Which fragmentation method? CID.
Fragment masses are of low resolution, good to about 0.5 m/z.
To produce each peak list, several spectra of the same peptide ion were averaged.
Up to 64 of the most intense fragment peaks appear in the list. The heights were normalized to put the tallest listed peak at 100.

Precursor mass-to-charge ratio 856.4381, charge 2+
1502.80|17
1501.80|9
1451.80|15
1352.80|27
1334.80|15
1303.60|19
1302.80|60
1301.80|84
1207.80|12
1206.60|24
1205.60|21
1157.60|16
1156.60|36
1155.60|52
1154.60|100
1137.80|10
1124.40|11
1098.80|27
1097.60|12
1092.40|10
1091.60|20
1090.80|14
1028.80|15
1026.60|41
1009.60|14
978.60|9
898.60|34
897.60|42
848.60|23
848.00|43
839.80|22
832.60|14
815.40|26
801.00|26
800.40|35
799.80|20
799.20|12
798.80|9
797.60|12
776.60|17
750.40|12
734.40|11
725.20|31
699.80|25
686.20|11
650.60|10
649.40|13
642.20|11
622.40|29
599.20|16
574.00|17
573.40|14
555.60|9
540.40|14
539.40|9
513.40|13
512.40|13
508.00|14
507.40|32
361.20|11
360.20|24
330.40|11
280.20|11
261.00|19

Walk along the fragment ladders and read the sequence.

Converting the precursor at m/z 856.4381 (2+) to neutral mass gives 1710.862 Da.

y series from the C-terminal end, starting value H2O + H+ (19.018):
y2 261.00: +241.98 = a gap that could be E + L/I, or K/Q + N
y3 360.20: +99.20 = V
y4 507.40: +147.20 = F
y5 622.40: +115.00 = D
y6 750.40: +128.00 = K/Q
y7 897.60: +147.20 = F
y8 1026.60: +129.00 = E
y9 1097.60: +71.00 = A
y10 1154.60: +57.00 = G
y11 1301.80: +147.20 = F
y13 1501.80: +200.00 = a gap that could be A + E, or C + P, or L/I + S, or T + V
From the final y ion to the full peptide (MH+): 210.07 = a gap that could be L/I + P

b ladder, starting at 1.007 for a proton, read from the N-terminus:
b 815.40: +814.39 = residues left unassigned
b 1090.80: +275.40 = a gap that could be F + K/Q, or K/Q + M(+15.99)
b 1205.60: +114.80 = D
b 1352.80: +147.20 = F
b 1451.80: +99.00 = V
The whole peptide (MH+ - H2O) lies 242.06 above the last b ion, matching a gap that could be E + L/I, or K/Q + N

Sequence with mass gaps: (210.07 Da)(200.00 Da)FGAEF(K/Q)DFV(241.98 Da).

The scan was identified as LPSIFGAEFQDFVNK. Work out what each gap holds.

LP accounts for the 210.07 gap (calc. 210.137).
SI accounts for the 200.00 gap (calc. 200.116).
NK accounts for the 241.98 gap (calc. 242.138).
Calculated mass 1710.862 Da; observed 1710.862 Da.

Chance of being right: 0.99
What each peak is: 261.00 [y2], 280.20 [b3-18], 360.20 [y3], 507.40 [y4], 540.40 [b5-18], 622.40 [y5], 750.40 [y6], 797.60 [b8-18], 815.40 [b8], 897.60 [y7], 1009.60 [y8-17], 1026.60 [y8], 1090.80 [b10], 1097.60 [y9], 1154.60 [y10], 1155.60 [y10 isotope], 1205.60 [b11], 1301.80 [y11], 1302.80 [y11 isotope], 1334.80 [b12-18], 1352.80 [b12], 1451.80 [b13], 1501.80 [y13]